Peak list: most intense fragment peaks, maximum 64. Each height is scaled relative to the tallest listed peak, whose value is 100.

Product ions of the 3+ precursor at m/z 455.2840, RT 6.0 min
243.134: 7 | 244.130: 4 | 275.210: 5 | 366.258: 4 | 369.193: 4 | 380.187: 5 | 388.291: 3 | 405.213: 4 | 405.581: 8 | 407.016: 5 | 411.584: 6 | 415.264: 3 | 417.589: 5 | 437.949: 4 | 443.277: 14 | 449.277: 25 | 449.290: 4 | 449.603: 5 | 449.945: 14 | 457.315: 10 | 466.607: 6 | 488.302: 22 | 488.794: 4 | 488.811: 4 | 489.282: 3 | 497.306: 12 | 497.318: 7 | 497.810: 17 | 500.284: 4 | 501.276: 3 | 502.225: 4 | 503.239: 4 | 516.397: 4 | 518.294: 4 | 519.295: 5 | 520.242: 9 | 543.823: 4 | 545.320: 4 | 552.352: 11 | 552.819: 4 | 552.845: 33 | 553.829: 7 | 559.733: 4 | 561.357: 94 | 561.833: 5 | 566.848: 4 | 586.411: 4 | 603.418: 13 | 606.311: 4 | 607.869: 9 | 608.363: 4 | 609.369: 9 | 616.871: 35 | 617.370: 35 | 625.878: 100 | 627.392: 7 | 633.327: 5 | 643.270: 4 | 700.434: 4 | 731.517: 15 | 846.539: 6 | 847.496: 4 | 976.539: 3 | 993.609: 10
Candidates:
1) IEKFDKSKLKK (very high, 99%)
Chemical formula: C63H110N16O17 | Error: +4.9 ppm | Explained intensity: 74% | Bonds covered: 9 of 10 | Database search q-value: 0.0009 | Source protein: Thymosin beta-4 (Tmsb4x, P20065) | Location: 16-26 | Organism: Mus musculus
Fragment ions:
| m/z | ion |
|---|---|
| 625.878 | y10²⁺ |
| 561.357 | y9²⁺ |
| 617.370 | y10-NH3²⁺ |
| 616.871 | y10-H2O²⁺ |
| 552.845 | y9-NH3²⁺ |
| 449.277 | precursor-H2O³⁺ |
| 488.302 | y8-H2O²⁺ |
| 731.517 | y6 |
| 603.418 | y5 |
| 497.306 | y8²⁺ |
| 552.352 | y9-H2O²⁺ |
| 993.609 | y8 |
| 457.315 | internal KSKL |
| 609.369 | b10²⁺ |
| 520.242 | internal EKFD |
| 243.134 | b2 |
| 846.539 | y7 |
| 417.589 | y10³⁺ |
| 449.603 | precursor-NH3³⁺ |
| 275.210 | y2 |
| 519.295 | internal KFDK |
| 633.327 | b5 |
| 366.258 | y6²⁺ |
| 244.130 | internal DK |
| 545.320 | b9²⁺ |
| 405.213 | internal EKF |
| 488.794 | y8-NH3²⁺ |
| 518.294 | b4 |
| 500.284 | b4-H2O |
| 415.264 | y7-NH3²⁺ |
| 388.291 | y3 |
| 501.276 | b4-NH3 |
| 976.539 | b8 |

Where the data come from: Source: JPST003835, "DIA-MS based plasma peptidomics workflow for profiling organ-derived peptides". Organism of origin: Mus musculus. The sample: material: kidney; extract: endogenous peptide extract. Protease treatment was omitted before the peptides were measured. Instrument for these spectra: timsTOF HT.